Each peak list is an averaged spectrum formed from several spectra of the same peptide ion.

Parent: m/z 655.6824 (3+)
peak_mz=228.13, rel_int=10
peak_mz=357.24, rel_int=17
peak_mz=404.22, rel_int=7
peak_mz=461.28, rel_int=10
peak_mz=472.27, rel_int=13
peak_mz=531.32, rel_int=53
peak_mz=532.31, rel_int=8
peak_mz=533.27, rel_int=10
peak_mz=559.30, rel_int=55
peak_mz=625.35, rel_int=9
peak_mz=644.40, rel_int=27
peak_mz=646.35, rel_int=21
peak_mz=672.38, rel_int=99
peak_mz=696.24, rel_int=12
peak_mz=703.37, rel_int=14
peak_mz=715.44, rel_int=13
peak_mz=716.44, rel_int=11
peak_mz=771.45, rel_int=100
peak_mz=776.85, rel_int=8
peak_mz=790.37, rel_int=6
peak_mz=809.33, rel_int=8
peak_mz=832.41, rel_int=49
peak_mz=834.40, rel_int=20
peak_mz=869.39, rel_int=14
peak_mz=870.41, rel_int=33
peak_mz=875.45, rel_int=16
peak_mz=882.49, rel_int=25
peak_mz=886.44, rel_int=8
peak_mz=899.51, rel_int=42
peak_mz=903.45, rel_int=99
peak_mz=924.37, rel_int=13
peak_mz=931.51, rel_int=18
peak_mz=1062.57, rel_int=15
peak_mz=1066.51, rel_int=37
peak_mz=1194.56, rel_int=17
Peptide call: KFQELGEAYQVLSDPLK
Est. probability: 0.99
PTMs: none
Monoisotopic mass: 1964.0255 Da
Share of listed intensity explained: 71%
Backbone bonds with an ion: 12 of 16
Annotated peaks: 771.45 y7, 903.45 b8, 672.38 y6, 559.30 y5, 832.41 b7, 899.51 y8, 1066.51 b9, 882.49 y8-NH3, 646.35 b5, 1194.56 b10, 357.24 y3, 875.45 a8, 1062.57 y9, 703.37 b6, 472.27 y4, 228.13 y4-NH3^2+, 533.27 b4, 404.22 b3

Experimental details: Source organism: Zea mays. Fragmentation used: CID.